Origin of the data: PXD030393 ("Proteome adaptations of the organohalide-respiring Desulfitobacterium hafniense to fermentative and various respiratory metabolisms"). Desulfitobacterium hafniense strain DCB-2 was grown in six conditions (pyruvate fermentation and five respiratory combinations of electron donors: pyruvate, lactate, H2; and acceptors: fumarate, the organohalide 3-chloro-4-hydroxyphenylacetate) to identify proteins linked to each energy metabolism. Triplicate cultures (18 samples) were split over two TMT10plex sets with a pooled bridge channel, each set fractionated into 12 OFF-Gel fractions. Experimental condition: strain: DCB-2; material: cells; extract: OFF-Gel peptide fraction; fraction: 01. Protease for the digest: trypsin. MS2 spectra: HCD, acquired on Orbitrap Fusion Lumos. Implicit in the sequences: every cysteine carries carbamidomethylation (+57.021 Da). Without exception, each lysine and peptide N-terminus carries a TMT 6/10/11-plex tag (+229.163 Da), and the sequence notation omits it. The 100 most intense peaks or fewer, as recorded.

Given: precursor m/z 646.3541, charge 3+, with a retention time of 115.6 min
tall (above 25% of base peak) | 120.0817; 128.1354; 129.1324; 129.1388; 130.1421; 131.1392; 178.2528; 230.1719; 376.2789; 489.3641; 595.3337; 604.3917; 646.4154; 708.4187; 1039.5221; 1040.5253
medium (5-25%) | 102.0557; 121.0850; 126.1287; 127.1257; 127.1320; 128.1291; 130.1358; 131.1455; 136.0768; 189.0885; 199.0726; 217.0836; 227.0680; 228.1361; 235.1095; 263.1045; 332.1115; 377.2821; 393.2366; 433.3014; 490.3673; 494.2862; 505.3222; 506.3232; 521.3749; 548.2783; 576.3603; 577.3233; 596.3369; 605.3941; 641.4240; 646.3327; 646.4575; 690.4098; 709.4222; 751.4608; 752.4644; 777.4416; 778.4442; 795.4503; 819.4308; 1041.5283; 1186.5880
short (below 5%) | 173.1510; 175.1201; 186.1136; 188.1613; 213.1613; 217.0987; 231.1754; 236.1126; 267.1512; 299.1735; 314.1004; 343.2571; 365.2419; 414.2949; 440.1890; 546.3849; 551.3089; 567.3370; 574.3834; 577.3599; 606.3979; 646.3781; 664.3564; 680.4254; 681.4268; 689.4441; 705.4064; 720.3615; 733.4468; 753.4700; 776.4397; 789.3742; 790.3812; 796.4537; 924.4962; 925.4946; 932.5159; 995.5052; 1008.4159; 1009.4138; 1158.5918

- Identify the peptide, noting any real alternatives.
  * YTTLSEDFFDLK, very high, 99%

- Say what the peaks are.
  102.0557 [immonium E], 120.0817 [immonium F], 121.0850 [immonium F isotope], 126.1287 [reporter], 127.1257 [reporter], 127.1320 [reporter], 128.1291 [reporter], 128.1354 [reporter], 129.1324 [reporter], 129.1388 [reporter], 130.1358 [reporter], 130.1421 [reporter], 131.1392 [reporter], 131.1455 [reporter], 136.0768 [immonium Y], 189.0885 [internal SE-CO], 199.0726 [internal SE-H2O], 217.0836 [internal SE], 230.1719 [tag ion], 231.1754 [tag ion isotope], 235.1095 [internal DF-CO], 236.1126 [internal DF-CO isotope], 263.1045 [internal DF], 314.1004 [internal SED-H2O], 332.1115 [internal SED], 365.2419 [a1], 376.2789 [y1], 377.2821 [y1 isotope], 393.2366 [b1], 489.3641 [y2], 490.3673 [y2 isotope], 494.2862 [b2], 567.3370 [a3], 577.3233 [b3-H2O], 595.3337 [b3], 596.3369 [b3 isotope], 604.3917 [y3], 605.3941 [y3 isotope], 606.3979 [y3 2nd isotope], 680.4254 [a4], 690.4098 [b4-H2O], 708.4187 [b4], 709.4222 [b4 isotope], 733.4468 [y4-H2O], 751.4608 [y4], 752.4644 [y4 isotope], 753.4700 [y4 2nd isotope], 777.4416 [b5-H2O], 778.4442 [b5-H2O isotope], 795.4503 [b5], 796.4537 [b5 isotope], 924.4962 [b6], 925.4946 [b6 isotope], 1039.5221 [b7], 1040.5253 [b7 isotope], 1041.5283 [b7 2nd isotope], 1158.5918 [a8], 1186.5880 [b8]

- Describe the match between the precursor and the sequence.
  Calculated m/z: 646.3485; error: +8.7 ppm.

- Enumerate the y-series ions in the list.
  y1, y2, y3 and y4.

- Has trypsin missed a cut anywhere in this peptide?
  No site was missed.

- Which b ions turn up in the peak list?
  b1, b2, b3, b4, b5, b6, b7 and b8.